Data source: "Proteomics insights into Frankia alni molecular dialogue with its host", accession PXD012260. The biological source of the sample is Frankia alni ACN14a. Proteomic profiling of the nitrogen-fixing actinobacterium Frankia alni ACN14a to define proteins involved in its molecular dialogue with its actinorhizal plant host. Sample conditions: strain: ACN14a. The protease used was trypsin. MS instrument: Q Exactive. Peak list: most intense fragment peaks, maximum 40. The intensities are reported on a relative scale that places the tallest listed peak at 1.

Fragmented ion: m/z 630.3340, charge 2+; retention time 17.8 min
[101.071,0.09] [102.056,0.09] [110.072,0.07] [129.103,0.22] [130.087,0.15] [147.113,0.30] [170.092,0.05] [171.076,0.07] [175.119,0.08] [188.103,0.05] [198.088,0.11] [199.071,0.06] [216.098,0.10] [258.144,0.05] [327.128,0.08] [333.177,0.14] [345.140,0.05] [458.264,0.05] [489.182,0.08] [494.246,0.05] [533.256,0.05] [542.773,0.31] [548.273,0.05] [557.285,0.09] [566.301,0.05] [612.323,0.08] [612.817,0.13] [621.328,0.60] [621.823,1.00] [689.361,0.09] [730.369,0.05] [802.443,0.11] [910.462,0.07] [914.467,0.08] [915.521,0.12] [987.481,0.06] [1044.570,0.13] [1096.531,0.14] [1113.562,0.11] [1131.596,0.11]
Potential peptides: {"QSEILRAEGEK": "99%"}
Formula: C52H90N16O20
Calculated mass: 1258.6517 Da
Mass error: +1.4 ppm
Intensity explained: 79%
Bonds covered: 8 of 10
From protein: Band 7 domain-containing protein (FRAAL2120, Q0RNW7)
Protein's organism: Frankia alni
Observed mass: 1258.653 Da
Order taken from the database: A7-E8, G9-E10
Annotated peaks: 101.07 a1, 102.06 E immonium, 129.10 y1-H2O, 130.09 y1-NH3, 147.11 y1, 188.10 a2, 198.09 b2-H2O, 199.07 b2-NH3, 216.10 b2, 258.14 y2-H2O, 327.13 b3-H2O, 333.18 y3, 345.14 b3, 458.26 y8^2, 533.26 y5, 548.27 b10-H2O^2, 557.29 b10^2, 566.30 y10^2, 621.33 precursor-H2O^2, 621.82 precursor-NH3^2, 689.36 y6, 802.44 y7, 910.46 b8-NH3, 915.52 y8, 1044.57 y9, 1096.53 b10-NH3, 1113.56 b10, 1131.60 y10